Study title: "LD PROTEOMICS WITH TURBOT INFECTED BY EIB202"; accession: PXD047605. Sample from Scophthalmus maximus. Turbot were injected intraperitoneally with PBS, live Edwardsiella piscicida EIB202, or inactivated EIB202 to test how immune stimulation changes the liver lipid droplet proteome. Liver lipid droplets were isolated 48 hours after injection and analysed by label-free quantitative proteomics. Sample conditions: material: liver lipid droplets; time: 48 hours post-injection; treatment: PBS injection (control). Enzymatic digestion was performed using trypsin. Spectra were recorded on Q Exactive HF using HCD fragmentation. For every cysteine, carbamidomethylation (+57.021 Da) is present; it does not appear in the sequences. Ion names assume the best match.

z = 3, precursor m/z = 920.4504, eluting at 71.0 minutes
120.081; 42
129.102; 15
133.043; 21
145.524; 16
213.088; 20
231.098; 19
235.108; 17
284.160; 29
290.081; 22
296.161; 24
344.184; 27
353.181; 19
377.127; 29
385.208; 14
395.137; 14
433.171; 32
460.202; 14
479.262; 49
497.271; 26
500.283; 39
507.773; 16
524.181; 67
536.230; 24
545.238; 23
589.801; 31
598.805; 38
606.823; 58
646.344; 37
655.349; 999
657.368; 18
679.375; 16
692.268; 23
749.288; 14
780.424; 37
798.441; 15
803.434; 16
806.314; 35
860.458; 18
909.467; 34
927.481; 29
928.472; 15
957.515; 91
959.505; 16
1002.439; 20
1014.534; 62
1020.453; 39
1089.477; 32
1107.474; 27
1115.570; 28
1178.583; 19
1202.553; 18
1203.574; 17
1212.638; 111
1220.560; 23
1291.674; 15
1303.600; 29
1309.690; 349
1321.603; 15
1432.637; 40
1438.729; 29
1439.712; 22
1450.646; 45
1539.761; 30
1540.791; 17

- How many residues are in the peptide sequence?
  It has 27 residues.

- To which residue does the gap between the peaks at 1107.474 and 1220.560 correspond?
  The residue matching the gap of 113.086 is leucine or isoleucine (L/I), residue mass 113.084.

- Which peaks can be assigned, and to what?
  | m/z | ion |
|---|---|
| 344.184 | y3 +PDL |
| 500.283 | y4 +R |
| 803.434 | y7 +FGV |
| 860.458 | y8 +G |
| 957.515 | y9 +P |
| 479.262 | y9(2+) |
| 1014.534 | y10 +G |
| 507.773 | y10(2+) |
| 1115.570 | y11 +T |
| 1212.638 | y12 +P |
| 606.823 | y12(2+) |
| 1309.690 | y13 +P |
| 655.349 | y13(2+) |
| 1438.729 | y14 +E |
| 1539.761 | y15 +T |
| 235.108 | b2 +FS |
| 395.137 | b3 +C |
| 524.181 | b4 +E |
| 692.268 | b6 +PA |
| 749.288 | b7 +G |
| 806.314 | b8 +G |
| 1020.453 | b10 +LT |
| 1107.474 | b11 +S |
| 1220.560 | b12 +L |
| 1321.603 | b13 +T |
| 1450.646 | b14 +E |
| 1291.674 | y13-H2O |
| 646.344 | y13-H2O(2+) |
| 377.127 | b3-H2O |
| 1002.439 | b10-H2O |
| 1089.477 | b11-H2O |
| 1202.553 | b12-H2O |
| 1303.600 | b13-H2O |
| 1432.637 | b14-H2O |
| 213.088 | internal PD |
| 231.098 | internal TE |
| 290.081 | internal CE |
| 296.161 | internal PPT |
| 353.181 | internal PPTG |
| 497.271 | internal PAGGLT |
| 120.081 | F immonium |
| 133.043 | C(cam) immonium |

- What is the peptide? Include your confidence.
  {"FSCEPAGGLTSLTEPPTGPGFGVRPDL": "very strong, 99%"}

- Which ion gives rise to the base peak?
  The peak at m/z 655.349 comes from y13(2+), that is, the last 13 residues (PPTGPGFGVRPDL), charge 2+.